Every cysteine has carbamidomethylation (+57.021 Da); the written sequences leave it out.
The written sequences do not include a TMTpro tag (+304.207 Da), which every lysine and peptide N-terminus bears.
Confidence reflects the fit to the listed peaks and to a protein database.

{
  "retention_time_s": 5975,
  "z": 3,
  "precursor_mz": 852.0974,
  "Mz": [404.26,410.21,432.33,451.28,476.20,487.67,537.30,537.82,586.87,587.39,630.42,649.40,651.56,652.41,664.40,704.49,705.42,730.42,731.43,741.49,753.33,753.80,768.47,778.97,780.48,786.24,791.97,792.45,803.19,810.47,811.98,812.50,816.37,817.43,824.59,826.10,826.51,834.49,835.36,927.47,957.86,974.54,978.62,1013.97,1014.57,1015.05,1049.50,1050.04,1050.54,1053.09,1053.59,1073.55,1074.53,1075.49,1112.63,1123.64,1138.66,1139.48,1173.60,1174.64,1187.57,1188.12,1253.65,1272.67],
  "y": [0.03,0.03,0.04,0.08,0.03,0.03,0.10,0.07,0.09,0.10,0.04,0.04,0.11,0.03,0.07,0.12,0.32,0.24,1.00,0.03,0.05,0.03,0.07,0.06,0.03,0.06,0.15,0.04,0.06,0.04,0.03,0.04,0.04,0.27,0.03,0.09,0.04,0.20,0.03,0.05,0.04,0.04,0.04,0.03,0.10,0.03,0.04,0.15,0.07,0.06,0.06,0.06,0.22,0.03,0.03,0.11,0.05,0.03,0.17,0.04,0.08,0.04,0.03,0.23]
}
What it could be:
1. DPFPVGGVVEDPATGAAAAAFGAY	strong, 90%
Mass error: -0.3 ppm
Explained intensity: 19%
Backbone bonds with an ion: 11 of 23
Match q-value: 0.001
Measured neutral mass: 2553.270 Da
Ions assigned: b8^2+ (537.30), b9^2+ (586.87), b10^2+ (651.56), b3 (664.40), y8 (741.49), y9 (812.50), b14-18^2+ (834.49), b7 (974.54), b18^2+ (978.62), b20^2+ (1050.04), b8 (1073.55), y13 (1138.66), y13 M+1 (1139.48), b23^2+ (1187.57), y14 (1253.65)

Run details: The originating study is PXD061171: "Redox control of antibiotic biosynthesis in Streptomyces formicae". The sample was prepared from Streptomyces formicae. Sample conditions: material: whole-cell biomass; medium: SFM agar; time: 5 days growth. Enzyme: trypsin. For these measurements the instrument was Orbitrap Eclipse and fragmentation was done by CID. Fragment tolerance: 0.5 m/z.